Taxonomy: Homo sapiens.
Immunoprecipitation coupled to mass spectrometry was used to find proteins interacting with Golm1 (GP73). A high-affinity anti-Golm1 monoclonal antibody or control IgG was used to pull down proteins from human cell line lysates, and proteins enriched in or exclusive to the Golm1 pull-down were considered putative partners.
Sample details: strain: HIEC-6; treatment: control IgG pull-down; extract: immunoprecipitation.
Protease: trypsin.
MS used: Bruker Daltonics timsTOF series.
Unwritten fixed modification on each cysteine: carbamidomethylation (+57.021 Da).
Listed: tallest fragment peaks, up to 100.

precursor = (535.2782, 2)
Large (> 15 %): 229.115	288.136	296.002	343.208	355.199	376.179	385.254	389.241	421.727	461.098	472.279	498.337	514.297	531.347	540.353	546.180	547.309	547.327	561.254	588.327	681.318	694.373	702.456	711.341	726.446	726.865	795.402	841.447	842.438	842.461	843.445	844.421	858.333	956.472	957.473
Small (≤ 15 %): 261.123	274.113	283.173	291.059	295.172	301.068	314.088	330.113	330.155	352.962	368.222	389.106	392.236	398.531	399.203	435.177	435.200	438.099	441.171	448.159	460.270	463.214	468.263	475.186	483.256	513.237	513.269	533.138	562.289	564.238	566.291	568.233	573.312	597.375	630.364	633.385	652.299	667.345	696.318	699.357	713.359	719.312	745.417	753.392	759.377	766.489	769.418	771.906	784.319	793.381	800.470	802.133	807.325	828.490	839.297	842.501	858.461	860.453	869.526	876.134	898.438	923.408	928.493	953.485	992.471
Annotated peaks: y8 M+1 at 957.47, y8 at 956.47, y7 at 841.45, y6 at 694.37, y5 at 547.31, b6 at 681.32, b2 at 229.12, y3 at 389.24, y4 at 460.27
Suggested sequence: IDFFSALEK (99%)
Modifications: none; Calculated mass: 1068.5492 Da; Mass error: -6.8 ppm; Share of listed intensity explained: 26%; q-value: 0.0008; Source protein: Protein phosphatase Slingshot homolog 2 (SSH2, Q76I76); Residues: 650-658; Organism: Homo sapiens; Precursor neutral mass: 1068.542 Da